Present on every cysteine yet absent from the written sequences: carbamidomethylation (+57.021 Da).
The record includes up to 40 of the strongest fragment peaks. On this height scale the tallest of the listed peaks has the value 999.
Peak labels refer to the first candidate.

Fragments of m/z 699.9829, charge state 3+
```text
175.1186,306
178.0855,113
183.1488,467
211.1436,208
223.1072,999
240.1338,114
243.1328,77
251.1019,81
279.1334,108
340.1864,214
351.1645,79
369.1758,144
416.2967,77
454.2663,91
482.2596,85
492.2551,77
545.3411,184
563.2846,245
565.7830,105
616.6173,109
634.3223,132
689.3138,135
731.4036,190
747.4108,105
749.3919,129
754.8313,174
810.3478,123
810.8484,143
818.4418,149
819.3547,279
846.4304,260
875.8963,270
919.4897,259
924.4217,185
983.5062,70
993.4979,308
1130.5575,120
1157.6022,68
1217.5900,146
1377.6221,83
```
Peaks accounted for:
y1	175.1186
y3	416.2967
y4	545.3411
y6	731.4036
y7	846.4304
y8	993.4979
y9	1130.5575
y9^2	565.7830
y10	1217.5900
y11	1377.6221
y11^2	689.3138
y12^2	754.8313
y13^2	819.3547
y14^2	875.8963
y15^2	924.4217
y15^3	616.6173
b2	251.1019
y13-18^2	810.3478
y13-17^2	810.8484
a2	223.1072
internal PL-28	183.1488
internal PL	211.1436
internal LE	243.1328
internal PLE	340.1864
Sequence: SYPLEMCSHFDADEIKR
Confidence: 99%
Elemental formula: C90H136N24O30S2
Matched intensity: 73%
Bond coverage: 13 of 16
Measured neutral mass: 2096.927 Da

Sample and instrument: Material from Homo sapiens was analysed. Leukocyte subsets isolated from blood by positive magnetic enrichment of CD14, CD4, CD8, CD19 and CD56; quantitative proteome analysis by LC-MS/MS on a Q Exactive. The sample: clinical group: rheumatoid arthritis; material: CD14+ monocytes; treatment: tocilizumab; time: 4 months; method: LC-MS/MS Q Exactive. The fragments were produced by HCD.